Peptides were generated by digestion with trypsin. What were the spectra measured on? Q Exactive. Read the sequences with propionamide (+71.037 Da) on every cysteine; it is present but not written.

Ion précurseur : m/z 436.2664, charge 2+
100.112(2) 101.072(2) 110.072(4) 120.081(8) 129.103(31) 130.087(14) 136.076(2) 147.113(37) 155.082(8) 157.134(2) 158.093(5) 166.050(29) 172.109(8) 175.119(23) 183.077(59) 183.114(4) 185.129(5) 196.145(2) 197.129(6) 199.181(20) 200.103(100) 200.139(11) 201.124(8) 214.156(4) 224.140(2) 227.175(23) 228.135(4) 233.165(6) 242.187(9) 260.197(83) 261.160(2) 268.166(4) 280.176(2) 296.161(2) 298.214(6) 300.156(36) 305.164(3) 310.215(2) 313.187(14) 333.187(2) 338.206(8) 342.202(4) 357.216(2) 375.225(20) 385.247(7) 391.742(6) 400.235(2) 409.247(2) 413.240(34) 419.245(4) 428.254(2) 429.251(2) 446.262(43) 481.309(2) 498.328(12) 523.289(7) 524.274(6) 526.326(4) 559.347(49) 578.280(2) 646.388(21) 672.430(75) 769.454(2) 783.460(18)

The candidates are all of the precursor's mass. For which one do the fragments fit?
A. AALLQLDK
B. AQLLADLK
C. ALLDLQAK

B; AQLLADLK. Counting the matched b and y ions gives 2 for A, 9 for B and 5 for C.

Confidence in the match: near certain
Labelled peaks: imm Q (101.072), y1-H2O (129.103), y1-NH3 (130.087), y1 (147.113), LA-CO internal (157.134), a2 (172.109), b2-NH3 (183.077), LA internal (185.129), LL-CO internal (199.181), b2 (200.103), LL internal (227.175), y2-H2O (242.187), y2 (260.197), y5++ (280.176), b3-NH3 (296.161), LLA internal (298.214), LAD internal (300.156), b3 (313.187), y3-H2O (357.216), y3 (375.225), y7-H2O++ (391.742), b4-NH3 (409.247), LLAD internal (413.240), y4-H2O (428.254), y4 (446.262), y5 (559.347), y6 (672.430), y7-NH3 (783.460)